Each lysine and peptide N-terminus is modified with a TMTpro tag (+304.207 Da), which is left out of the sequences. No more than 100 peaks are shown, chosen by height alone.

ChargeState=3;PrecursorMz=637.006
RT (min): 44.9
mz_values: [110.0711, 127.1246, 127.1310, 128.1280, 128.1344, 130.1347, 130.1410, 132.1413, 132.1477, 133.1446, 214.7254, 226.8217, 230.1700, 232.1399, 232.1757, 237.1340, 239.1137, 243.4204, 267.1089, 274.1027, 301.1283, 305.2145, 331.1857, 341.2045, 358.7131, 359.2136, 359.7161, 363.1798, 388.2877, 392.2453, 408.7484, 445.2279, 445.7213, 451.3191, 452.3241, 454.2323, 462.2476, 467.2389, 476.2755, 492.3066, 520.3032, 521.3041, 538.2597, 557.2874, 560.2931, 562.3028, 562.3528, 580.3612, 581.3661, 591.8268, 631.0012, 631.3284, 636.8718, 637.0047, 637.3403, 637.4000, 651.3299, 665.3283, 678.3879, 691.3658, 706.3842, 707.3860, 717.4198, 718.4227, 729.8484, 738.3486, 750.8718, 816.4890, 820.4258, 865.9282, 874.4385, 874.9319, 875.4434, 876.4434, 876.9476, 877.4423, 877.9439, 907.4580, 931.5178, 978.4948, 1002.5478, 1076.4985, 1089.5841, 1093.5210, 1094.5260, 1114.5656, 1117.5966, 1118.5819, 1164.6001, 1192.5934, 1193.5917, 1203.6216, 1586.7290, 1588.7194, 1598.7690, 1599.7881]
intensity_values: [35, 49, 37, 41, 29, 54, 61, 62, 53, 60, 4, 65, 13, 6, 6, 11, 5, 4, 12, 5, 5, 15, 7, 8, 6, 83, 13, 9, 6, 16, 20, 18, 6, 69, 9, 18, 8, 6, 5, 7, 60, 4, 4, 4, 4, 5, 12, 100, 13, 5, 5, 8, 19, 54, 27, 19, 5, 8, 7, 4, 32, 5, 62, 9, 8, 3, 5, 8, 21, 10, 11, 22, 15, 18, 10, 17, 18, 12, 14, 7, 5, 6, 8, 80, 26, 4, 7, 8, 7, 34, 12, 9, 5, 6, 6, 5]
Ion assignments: 110.0711: imm(H), 127.1246: tag reporter, 127.1310: tag reporter, 128.1280: tag reporter, 128.1344: tag reporter, 130.1347: tag reporter, 130.1410: tag reporter, 132.1413: tag reporter, 132.1477: tag reporter, 133.1446: tag reporter, 237.1340: internal VH, 239.1137: internal HE-CO, 267.1089: internal HE, 274.1027: internal SAD, 301.1283: internal WN, 305.2145: whole tag, 359.2136: y3 2+, 359.7161: y3 2+ iso1, 392.2453: b1, 408.7484: y4 2+, 451.3191: y1, 452.3241: y1 iso1, 492.3066: a2, 520.3032: b2, 521.3041: b2 iso1, 562.3528: y2-H2O, 580.3612: y2, 581.3661: y2 iso1, 631.0012: prec-H2O 3+, 631.3284: prec-NH3 3+, 637.0047: prec 3+, 637.3403: prec 3+ iso1, 665.3283: b9 2+, 678.3879: a3, 706.3842: b3, 707.3860: b3 iso1, 717.4198: y3, 718.4227: y3 iso1, 729.8484: b10 2+, 750.8718: y10-NH3 2+, 816.4890: y4, 820.4258: b4, 907.4580: b5, 931.5178: y5, 978.4948: b6, 1002.5478: y6, 1076.4985: b7-NH3, 1089.5841: y7, 1093.5210: b7, 1094.5260: b7 iso1, 1164.6001: a8, 1192.5934: b8, 1193.5917: b8 iso1, 1203.6216: y8
Best hit: SQWNSADVHEK
Confidence: near certain
Modified residues: only the fixed ones
Formula: C71[13C]14H131N19[15N]4O26
Calculated monoisotopic mass: 1907.9987 Da
Share of listed intensity explained: 77%
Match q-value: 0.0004
Protein: Putative glycosyl transferase (Bd1739, Q6MM99)
Protein positions: 168-178
Protein's organism: Bdellovibrio bacteriovorus

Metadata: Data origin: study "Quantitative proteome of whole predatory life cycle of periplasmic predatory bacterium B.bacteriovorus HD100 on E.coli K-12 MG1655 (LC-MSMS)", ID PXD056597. The sample analysed here came from Bdellovibrio bacteriovorus HD100. Recorded for this sample: strain: HD100 and K-12 MG1655; material: cell pellet; genotype: wild type; medium: Ca/HEPES buffer. Proteolysis: trypsin. Measurements were performed with Orbitrap Fusion Lumos as the instrument.